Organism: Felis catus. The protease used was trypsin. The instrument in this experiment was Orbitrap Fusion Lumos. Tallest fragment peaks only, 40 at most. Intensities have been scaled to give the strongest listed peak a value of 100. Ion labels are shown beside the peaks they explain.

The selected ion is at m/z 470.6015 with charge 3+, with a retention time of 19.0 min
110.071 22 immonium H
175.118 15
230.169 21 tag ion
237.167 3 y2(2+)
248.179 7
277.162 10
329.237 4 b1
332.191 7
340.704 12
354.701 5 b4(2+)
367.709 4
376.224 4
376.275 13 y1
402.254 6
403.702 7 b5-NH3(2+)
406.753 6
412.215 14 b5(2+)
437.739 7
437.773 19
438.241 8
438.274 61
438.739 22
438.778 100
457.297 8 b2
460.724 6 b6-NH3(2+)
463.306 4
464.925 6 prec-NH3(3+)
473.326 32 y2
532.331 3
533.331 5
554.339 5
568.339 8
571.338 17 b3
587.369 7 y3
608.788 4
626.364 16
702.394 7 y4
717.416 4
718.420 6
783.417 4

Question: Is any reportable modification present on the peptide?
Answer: Yes - a TMT 6/10/11-plex tag on the N-terminus and a TMT 6/10/11-plex tag on K8.

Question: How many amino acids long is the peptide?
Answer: 8 residues.

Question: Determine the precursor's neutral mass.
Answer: 1408.783 Da, the result of (m/z minus 1.00728) times 3.

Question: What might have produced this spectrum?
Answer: [TMT6plex]-VQNHDNPK[TMT6plex]
Confidence: firm, 99%

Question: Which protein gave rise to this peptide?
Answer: Iron-sulfur clusters transporter ABCB7, mitochondrial (ABCB7, A0ABI7VSJ8), residues 686 to 693.

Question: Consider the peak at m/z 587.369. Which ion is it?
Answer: The annotation at m/z 587.369 is y3, which stands for the last 3 residues (NPK), charge 1+.

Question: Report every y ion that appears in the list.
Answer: y1, y2, y3 and y4.